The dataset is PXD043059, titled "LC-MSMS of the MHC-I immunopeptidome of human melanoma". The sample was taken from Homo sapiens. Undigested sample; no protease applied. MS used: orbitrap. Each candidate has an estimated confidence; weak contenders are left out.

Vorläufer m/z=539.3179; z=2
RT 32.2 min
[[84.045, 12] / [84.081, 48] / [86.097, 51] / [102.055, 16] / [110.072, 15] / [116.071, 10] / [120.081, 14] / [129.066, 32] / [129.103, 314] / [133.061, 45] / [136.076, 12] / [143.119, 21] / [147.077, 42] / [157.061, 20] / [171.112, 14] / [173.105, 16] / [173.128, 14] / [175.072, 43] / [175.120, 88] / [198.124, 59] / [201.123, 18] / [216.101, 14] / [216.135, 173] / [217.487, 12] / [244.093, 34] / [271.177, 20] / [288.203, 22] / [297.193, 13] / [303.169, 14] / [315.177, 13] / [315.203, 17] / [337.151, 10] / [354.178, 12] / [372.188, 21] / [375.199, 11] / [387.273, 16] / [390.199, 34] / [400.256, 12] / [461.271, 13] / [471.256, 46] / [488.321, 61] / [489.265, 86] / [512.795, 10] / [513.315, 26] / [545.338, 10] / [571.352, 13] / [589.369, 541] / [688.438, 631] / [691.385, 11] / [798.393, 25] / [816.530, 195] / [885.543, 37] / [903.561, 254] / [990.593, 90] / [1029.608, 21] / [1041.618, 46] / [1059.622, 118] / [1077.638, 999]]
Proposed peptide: SSSKVTTVLR
ID confidence: 99%
PTMs: none
Chemical formula: C45H84N14O16
Mass error: +2.1 ppm
Share of listed intensity explained: 59%
Backbone bonds with an ion: 9 of 9
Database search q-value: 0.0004
From protein: Histone deacetylase complex subunit SAP130 (SAP130, Q9H0E3)
Protein positions: 241-250
Observed mass: 1076.621 Da
Labelled peaks:
* 175.120 = y1
* 288.203 = y2
* 387.273 = y3
* 488.321 = y4
* 589.369 = y5
* 688.438 = y6
* 816.530 = y7
* 903.561 = y8
* 990.593 = y9
* 175.072 = b2
* 390.199 = b4
* 489.265 = b5
* 271.177 = y2-NH3
* 571.352 = y5-H2O
* 400.256 = y7-NH3 2+
* 885.543 = y8-H2O
* 157.061 = b2-H2O
* 244.093 = b3-H2O
* 372.188 = b4-H2O
* 471.256 = b5-H2O
* 147.077 = a2
* 461.271 = a5
* 173.128 = VT-CO internal
* 198.124 = SK-H2O internal
* 201.123 = VT internal
* 216.135 = SK internal
* 297.193 = SKV-H2O internal
* 303.169 = SSK internal
* 315.203 = SKV internal
* 84.081 = imm(K-NH3)
* 86.097 = imm(L/I)